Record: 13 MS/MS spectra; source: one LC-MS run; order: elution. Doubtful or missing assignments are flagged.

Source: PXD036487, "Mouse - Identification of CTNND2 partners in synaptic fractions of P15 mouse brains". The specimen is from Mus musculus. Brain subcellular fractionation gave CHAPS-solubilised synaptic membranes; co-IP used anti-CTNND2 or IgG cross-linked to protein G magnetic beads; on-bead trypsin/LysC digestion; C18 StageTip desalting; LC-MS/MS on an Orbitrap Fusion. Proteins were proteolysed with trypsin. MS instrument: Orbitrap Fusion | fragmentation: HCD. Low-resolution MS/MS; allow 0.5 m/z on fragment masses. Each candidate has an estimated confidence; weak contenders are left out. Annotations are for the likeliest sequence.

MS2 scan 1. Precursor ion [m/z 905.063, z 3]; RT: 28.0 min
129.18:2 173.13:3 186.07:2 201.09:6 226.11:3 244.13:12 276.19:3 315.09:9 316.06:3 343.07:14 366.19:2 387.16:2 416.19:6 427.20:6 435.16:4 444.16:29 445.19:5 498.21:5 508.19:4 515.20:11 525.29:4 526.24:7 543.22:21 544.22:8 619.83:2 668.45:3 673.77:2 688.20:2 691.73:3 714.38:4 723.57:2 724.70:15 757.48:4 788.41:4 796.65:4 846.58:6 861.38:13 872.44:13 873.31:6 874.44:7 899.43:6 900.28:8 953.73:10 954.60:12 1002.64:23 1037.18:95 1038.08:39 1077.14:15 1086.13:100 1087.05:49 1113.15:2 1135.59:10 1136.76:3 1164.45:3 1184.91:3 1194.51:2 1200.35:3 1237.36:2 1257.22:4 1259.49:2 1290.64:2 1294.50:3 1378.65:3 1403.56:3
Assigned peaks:
y2 276.19
y8 874.44
y9 1002.64
y12 1290.64
y13^2 714.38
y18^2 953.73
y20^2 1086.13
y21^2 1135.59
y23^2 1257.22
b2 201.09
b3 315.09
b4 444.16
b5 543.22
y3-H2O 387.16
y20-H2O^2 1077.14
b4-NH3 427.20
b5-H2O 525.29
a2 173.13
a4 416.19
a5 515.20
y20^3 or y21-H3PO4^3 724.70
y16-NH3^2 or y16-H2O^2 861.38
y20-H3PO4^2 or y19^2 1037.18
p-H3PO4^3 872.44
b4 isotope 445.19
b5 isotope 544.22
Best match: AENEVPS(ph)PASSHHSSNQPASLTEEK
How sure: possible
Other candidates: AENEVPSPAS(ph)SHHSSNQPASLTEEK, unlikely; AENEVPSPASS(ph)HHSSNQPASLTEEK, unlikely
The fragments leave the site open.
Precursor neutral mass: 2712.167 Da

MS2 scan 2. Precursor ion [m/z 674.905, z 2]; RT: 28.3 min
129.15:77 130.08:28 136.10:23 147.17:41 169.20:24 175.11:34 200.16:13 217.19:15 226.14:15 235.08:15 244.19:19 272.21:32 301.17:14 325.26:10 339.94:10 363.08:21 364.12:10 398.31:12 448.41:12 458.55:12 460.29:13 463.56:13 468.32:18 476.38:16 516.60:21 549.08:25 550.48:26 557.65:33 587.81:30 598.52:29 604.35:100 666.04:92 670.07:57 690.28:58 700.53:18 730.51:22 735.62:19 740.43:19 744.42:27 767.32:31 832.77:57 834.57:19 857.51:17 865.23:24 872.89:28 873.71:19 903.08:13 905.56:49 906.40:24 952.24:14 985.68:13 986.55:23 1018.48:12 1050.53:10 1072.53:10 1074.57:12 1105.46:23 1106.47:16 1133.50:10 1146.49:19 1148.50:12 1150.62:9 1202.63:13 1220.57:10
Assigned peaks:
y1 147.17
y4 516.60
y6 744.42
y8 985.68
y9^2 557.65
b2 235.08
b3 363.08
b4 476.38
b5 604.35
y1-H2O 129.15
b2-H2O 217.19
a4 448.41
Best match: YAQIQLDKLKK as its M+1 isotope
How sure: confident
Other candidates: none in contention
Precursor neutral mass: 1347.795 Da (M+1 peak)

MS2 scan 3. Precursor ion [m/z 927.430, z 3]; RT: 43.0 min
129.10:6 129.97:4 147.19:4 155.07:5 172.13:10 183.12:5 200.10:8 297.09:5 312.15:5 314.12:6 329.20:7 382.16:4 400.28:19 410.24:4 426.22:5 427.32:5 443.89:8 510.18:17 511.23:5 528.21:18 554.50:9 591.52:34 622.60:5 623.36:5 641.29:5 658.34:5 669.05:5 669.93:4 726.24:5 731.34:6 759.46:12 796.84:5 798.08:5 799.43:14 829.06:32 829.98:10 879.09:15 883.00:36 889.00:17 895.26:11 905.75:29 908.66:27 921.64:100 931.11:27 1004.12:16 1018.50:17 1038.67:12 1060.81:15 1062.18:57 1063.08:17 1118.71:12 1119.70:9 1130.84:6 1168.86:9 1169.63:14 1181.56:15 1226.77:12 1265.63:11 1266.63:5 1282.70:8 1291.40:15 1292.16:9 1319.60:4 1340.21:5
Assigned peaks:
y1 147.19
y3 400.28
y7 799.43
y11 1181.56
y11^2 591.52
y19^2 1018.50
y20^2 1062.18
y21^2 1118.71
y22^2 1168.86
y23^2 1226.77
y24^2 1291.40
b2 200.10
b3 329.20
b6 658.34
y1-H2O 129.10
y3-H2O 382.16
b2-NH3 183.12
b3-NH3 312.15
b4-H2O 426.22
b5-NH3 528.21
a2 172.13
p-H3PO4^3 895.26
p-H2O^3 921.64
Best match: QAEDTISNASSQLSS(ph)PPTSPQSSPRK
How sure: likely
Other candidates: QAEDTISNASSQLS(ph)SPPTSPQSSPRK, unlikely
The fragments leave the site open.
Precursor neutral mass: 2779.268 Da

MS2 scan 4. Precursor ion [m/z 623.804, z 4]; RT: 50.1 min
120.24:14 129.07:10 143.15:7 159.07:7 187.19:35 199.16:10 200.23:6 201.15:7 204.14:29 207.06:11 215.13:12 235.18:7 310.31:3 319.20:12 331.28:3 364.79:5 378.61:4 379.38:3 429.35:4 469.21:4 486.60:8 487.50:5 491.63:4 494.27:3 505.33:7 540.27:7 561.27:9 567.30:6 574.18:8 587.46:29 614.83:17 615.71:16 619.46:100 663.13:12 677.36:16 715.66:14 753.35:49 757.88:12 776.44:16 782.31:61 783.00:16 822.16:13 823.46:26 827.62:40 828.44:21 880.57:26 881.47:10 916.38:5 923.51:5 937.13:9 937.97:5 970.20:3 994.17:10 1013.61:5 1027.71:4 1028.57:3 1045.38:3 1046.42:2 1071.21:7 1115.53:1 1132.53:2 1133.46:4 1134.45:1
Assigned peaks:
y2 204.14
y3 319.20
y5 505.33
y10^2 561.27
y18^3 715.66
y19^3 753.35
y20^3 782.31
b2 235.18
b7^2 429.35
b13^2 823.46
b14^2 880.57
b14^3 587.46
b16^2 994.17
b16^3 663.13
y1-H2O 129.07
y2-NH3 187.19
a2 207.06
y16^2 or b15^2 937.13
Imm-F 120.24
Best match: FSIDRHTDLERQFNINADDGK as its M+1 isotope
How sure: confident
Other candidates: none in contention
Precursor neutral mass: 2491.187 Da (M+1 peak)

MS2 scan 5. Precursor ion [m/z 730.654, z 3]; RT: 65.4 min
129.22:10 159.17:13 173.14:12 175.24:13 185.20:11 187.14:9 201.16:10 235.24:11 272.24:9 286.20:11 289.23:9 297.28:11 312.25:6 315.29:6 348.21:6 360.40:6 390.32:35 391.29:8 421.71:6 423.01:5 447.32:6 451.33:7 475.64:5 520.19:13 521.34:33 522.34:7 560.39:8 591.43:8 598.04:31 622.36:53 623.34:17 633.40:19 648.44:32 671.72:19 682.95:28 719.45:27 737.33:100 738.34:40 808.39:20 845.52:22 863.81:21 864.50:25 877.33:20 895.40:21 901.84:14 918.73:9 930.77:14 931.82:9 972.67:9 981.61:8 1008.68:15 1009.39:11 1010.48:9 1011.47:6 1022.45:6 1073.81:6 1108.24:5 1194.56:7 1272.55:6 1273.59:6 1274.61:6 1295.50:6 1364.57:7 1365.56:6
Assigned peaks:
y1 175.24
y2 289.23
y3 390.32
y4 521.34
y5 622.36
y6 737.33
y7 808.39
y8 895.40
b3 286.20
b5 520.19
b6 633.40
b8 845.52
b12 1295.50
b12^2 648.44
b19^2 1008.68
y2-NH3 272.24
y6-H2O 719.45
y8-H2O 877.33
b13-H2O 1364.57
b13-H2O^2 682.95
y3 isotope 391.29
y4 isotope 522.34
y5 isotope 623.34
y6 isotope 738.34
b13-H2O isotope 1365.56
Best match: IGDPHLVICM(ox)D(-h2o)CSADTMTNR
How sure: likely
Other candidates: none in contention
Precursor neutral mass: 2188.940 Da

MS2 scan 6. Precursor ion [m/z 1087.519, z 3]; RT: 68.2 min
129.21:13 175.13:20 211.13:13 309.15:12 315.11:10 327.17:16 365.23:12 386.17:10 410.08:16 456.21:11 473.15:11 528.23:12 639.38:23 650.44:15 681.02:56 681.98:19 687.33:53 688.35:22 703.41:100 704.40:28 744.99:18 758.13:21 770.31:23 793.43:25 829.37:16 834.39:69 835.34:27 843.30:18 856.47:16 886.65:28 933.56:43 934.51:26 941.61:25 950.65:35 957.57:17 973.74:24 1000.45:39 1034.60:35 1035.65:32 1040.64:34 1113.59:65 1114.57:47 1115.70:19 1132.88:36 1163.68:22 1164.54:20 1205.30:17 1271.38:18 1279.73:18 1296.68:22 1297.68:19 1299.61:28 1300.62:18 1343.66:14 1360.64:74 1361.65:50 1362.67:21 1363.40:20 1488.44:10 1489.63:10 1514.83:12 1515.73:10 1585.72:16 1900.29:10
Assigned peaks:
y1 175.13
y3^2 211.13
y6 703.41
y7 834.39
y8 933.56
y9 1034.60
y12 1360.64
y12^2 681.02
y13^2 744.99
b4 315.11
b10 1000.45
b13 1299.61
b13^2 650.44
b15 1514.83
b15^2 758.13
b16 1585.72
b16^2 793.43
b18^2 886.65
b19^2 950.65
y12-NH3 1343.66
b19-H2O^2 941.61
b21-H2O^2 1040.64
y15-NH3^2 or y15-H2O^2 829.37
b11 or b22^2 1113.59
y6 isotope 704.40
y7 isotope 835.34
y8 isotope 934.51
b13 isotope 1300.62
y12 isotope 1361.65
b15 isotope 1515.73
Best match: AADGPGDRFIIGESQAGEQPTQTVMPGQVM(ox)R as its M+1 isotope
How sure: possible
Other candidates: AADGPGDRFIIGESQAGEQPTQ(deam)TVMPGQVM(ox)R, unlikely; AADGPGDRFIIGESQAGEQPTQ(deam)TVM(ox)PGQVMR, unlikely; AADGPGDRFIIGESQAGEQ(deam)PTQTVMPGQVM(ox)R, unlikely
Precursor neutral mass: 3259.535 Da (M+1 peak)

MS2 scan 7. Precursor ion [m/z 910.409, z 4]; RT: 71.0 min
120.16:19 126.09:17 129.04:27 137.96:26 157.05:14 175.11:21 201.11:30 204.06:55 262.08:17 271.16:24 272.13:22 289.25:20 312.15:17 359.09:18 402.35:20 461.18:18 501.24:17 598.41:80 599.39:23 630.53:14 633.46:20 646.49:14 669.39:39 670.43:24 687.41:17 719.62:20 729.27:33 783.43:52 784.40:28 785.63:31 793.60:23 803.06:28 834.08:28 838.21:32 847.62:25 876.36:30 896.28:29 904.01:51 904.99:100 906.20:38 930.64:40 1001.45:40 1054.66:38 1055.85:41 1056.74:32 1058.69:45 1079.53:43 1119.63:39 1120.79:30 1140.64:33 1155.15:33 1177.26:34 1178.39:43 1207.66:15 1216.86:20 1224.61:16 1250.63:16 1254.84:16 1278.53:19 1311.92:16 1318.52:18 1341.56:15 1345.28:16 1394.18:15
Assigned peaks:
y1 175.11
y2 289.25
y3 402.35
y4 501.24
y5 598.41
y6 669.39
y7 783.43
y8 930.64
y9 1001.45
y10 1058.69
b2 157.05
b3 271.16
b20^2 1119.63
b21^2 1155.15
b7-H2O 729.27
a2 129.04
a5 461.18
Imm-F 120.16
y5 isotope 599.39
y7 isotope 784.40
Best match: GVNFAEEPMRSDSEN(deam)GEEEEAAEAGAFNAPVINR as its M+1 isotope
How sure: possible
Other candidates: GVNFAEEPMRSDSENGEEEEAAEAGAFNAPVINR as its M+2 isotope, unlikely
The extra dalton could be deamidation or an isotope peak.
Precursor neutral mass: 3637.607 Da (M+1 peak)

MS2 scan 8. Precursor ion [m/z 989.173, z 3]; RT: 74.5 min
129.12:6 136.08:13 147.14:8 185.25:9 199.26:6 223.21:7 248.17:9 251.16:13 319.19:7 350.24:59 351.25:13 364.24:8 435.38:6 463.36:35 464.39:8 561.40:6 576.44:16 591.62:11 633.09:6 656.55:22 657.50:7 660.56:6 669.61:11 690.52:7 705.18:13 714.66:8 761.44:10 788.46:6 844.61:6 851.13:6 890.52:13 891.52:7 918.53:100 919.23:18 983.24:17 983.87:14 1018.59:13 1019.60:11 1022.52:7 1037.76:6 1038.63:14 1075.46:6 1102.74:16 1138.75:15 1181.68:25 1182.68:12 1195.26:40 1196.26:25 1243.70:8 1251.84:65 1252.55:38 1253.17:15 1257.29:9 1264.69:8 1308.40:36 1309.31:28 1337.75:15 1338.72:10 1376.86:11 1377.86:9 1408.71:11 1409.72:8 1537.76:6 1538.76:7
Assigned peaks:
y1 147.14
y2 248.17
y3 319.19
y5 561.40
y6 660.56
y7 788.46
y9 1018.59
y10 1181.68
y10^2 591.62
y12 1337.75
y12^2 669.61
y13 1408.71
y13^2 705.18
y14 1537.76
y15^2 851.13
y19^2 1102.74
y21^2 1195.26
y22^2 1251.84
y23^2 1308.40
y24^2 1376.86
y24^3 918.53
b3 350.24
b4 463.36
b5 576.44
b6 690.52
b7 761.44
b8 890.52
b11 1264.69
b11^2 633.09
b12^2 714.66
y1-H2O 129.12
b13-H2O 1538.76
a2 185.25
a4 435.38
p-H2O^3 983.24
Imm-Y 136.08
b3 isotope 351.25
b4 isotope 464.39
b8 isotope 891.52
y10 isotope 1182.68
y12 isotope 1338.72
Best match: VIHIINAEMENYEAGVYTEKVLEATK as its M+1 isotope
How sure: confident
Other candidates: none in contention
Precursor neutral mass: 2964.497 Da (M+1 peak)

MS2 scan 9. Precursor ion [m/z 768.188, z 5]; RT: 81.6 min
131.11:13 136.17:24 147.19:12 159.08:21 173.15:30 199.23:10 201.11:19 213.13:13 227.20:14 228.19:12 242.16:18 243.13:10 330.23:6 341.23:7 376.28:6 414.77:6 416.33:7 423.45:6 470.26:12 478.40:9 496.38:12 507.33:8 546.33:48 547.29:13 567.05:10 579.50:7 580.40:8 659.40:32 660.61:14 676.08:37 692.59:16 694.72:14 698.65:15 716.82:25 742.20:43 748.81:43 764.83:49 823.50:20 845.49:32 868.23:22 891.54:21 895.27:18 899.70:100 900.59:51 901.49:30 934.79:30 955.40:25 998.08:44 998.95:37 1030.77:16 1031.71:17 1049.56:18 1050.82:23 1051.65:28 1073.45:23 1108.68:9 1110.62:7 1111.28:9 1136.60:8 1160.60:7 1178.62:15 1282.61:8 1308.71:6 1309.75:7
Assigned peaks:
y1 147.19
y3 376.28
y5 546.33
y6 659.40
y6^2 330.23
y7 845.49
y7^2 423.45
y9 1136.60
y19^2 1160.60
y23^3 934.79
b2 242.16
b5 507.33
b26^3 998.08
b13^2 or y11^2 694.72
b25^3 or y8-H2O 955.40
Imm-Y 136.17
Imm-W 159.08
y5 isotope 547.29
Best match: LQGAHLTSILSHEEQMFVNRVGHDYQWIGLNDK as its M+1 isotope
How sure: probable
Other candidates: none in contention
Precursor neutral mass: 3835.904 Da (M+1 peak)

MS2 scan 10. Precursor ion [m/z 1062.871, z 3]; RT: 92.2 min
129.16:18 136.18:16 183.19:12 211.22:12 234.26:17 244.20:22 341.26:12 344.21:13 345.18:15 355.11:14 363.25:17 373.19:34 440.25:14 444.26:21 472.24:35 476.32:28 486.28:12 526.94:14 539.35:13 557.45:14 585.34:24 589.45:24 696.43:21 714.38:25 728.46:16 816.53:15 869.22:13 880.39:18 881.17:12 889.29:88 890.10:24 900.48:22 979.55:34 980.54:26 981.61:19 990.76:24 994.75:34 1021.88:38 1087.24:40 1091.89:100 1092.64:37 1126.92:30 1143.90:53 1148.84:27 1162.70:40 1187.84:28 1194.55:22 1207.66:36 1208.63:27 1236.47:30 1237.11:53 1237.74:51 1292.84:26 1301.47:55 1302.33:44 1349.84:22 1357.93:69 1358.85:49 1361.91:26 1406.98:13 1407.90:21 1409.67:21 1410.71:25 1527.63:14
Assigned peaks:
y2 234.26
y3 363.25
y4 476.32
y5 589.45
y7 816.53
y8 979.55
y10 1207.66
y16^2 889.29
y18^2 994.75
y20^2 1087.24
y21^2 1143.90
y22^2 1237.11
y23^2 1301.47
y25^2 1407.90
b3 244.20
b4 373.19
b5 472.24
b6 585.34
b7 714.38
b8 900.48
b13 1409.67
b19^2 990.76
y23-H2O^2 1292.84
b4-H2O 355.11
a5 444.26
b2 or y1-H2O 129.16
y3-H2O or a4 345.18
b7-H2O or b13-H2O^2 696.43
Imm-Y 136.18
y8 isotope 980.54
y10 isotope 1208.63
Best match: AGDEVLEWNGKPLPGATN(deam)EEVYNIILESK
How sure: possible
Other candidates: AGDEVLEWN(deam)GKPLPGATNEEVYNIILESK, unlikely; AGDEVLEWNGKPLPGATNEEVYNIILESK as its M+1 isotope, unlikely
Precursor neutral mass: 3185.591 Da

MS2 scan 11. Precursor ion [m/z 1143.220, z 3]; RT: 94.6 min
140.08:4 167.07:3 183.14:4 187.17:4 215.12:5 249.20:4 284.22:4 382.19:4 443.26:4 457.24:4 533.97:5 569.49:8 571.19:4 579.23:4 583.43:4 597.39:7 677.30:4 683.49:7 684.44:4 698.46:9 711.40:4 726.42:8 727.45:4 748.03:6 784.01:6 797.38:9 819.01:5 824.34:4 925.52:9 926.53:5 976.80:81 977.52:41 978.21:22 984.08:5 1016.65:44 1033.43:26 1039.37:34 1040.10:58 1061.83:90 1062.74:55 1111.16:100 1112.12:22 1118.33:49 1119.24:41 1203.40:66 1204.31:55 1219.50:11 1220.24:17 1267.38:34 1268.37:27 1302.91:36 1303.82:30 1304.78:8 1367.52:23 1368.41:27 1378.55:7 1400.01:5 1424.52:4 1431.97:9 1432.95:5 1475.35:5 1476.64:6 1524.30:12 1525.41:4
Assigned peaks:
y6 698.46
y9^2 533.97
y10^2 569.49
y13^2 748.03
y15^2 819.01
y18^2 976.80
y19^2 1033.43
y20^2 1061.83
y21^2 1118.33
y23^2 1203.40
y24^2 1267.38
y25^2 1302.91
y26^2 1367.52
y27^2 1431.97
y28^2 1475.35
y28^3 984.08
y29^3 1016.65
b2 215.12
b3 382.19
b7 824.34
y30-H3PO4^3 1039.37
b3-H3PO4 284.22
b6-H2O 677.30
b7-H3PO4 726.42
b8-H3PO4 797.38
b9-H3PO4 925.52
a2 187.17
y28-H2O^3 or y28-NH3^3 978.21
b7-H3PO4 isotope 727.45
b9-H3PO4 isotope 926.53
Best match: TLS(ph)PSEEAQGLLGLPSMAAEVEAPRDHLAAMR
How sure: probable
Other candidates: none in contention
Precursor neutral mass: 3426.638 Da

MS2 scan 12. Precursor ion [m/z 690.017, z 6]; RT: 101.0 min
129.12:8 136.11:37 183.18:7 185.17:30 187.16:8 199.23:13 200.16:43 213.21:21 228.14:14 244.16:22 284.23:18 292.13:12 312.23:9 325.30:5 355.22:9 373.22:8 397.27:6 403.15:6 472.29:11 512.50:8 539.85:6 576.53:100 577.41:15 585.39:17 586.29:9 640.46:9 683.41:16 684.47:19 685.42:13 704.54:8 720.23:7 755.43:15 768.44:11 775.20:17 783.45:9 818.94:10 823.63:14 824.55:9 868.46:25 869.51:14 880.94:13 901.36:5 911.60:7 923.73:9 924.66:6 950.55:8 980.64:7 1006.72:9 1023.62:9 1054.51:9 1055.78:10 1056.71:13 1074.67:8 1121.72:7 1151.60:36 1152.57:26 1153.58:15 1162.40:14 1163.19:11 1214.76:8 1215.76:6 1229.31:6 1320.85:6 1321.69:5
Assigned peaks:
y2 244.16
y3 373.22
y3^2 187.16
y4 472.29
y5 585.39
y6 684.47
y7 783.45
y8 911.60
y9 1074.67
b2 213.21
b3 312.23
b19^2 1162.40
b19^3 775.20
b20^3 818.94
b22^2 1320.85
b22^3 880.94
b23^3 923.73
y1-H2O 129.12
y3-H2O 355.22
y9-H2O 1056.71
a2 185.17
a3 284.23
a4 397.27
y11^2 or b17^3 683.41
Imm-Y 136.11
y5 isotope 586.29
Best match: VLVLDDTNHERERLDQLFEMADQYQYQVVLVEPK as its M+2 isotope
How sure: likely
Other candidates: none in contention
Precursor neutral mass: 4134.058 Da (M+2 peak)

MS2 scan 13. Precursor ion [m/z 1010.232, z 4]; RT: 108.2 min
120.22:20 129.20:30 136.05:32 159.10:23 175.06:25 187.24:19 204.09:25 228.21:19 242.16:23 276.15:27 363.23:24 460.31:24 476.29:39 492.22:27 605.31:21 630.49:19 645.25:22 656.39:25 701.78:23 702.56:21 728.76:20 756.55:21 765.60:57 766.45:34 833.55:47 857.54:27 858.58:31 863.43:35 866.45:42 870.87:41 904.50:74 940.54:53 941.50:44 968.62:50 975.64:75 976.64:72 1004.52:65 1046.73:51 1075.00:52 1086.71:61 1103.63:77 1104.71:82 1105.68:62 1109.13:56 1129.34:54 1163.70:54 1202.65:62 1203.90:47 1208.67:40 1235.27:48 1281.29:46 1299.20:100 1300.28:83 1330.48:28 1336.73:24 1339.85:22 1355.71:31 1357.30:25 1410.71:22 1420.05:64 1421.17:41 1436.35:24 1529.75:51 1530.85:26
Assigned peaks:
y1 175.06
y2 276.15
y4 476.29
y5 605.31
y7 833.55
y8 904.50
y9 975.64
y10 1103.63
y11 1202.65
y25^2 1410.71
b5 630.49
b12^2 701.78
b16^2 940.54
b19-H2O^2 1104.71
b11^2 or b17-H2O^3 645.25
Best match: KERESQMELSALQSMMAM(ox)QE(-h2o)EELQVQAADLESLTR
How sure: unlikely
Other candidates: KERESQMELSALQSMMAM(ox)QEE(-h2o)ELQVQAADLESLTR, unlikely; KERESQMELSALQSMMAM(ox)QEEE(-h2o)LQVQAADLESLTR, unlikely; KERESQMELSALQS(-h2o)MMAM(ox)QEEELQVQAADLESLTR, unlikely
The fragments leave the site open.
Precursor neutral mass: 4036.899 Da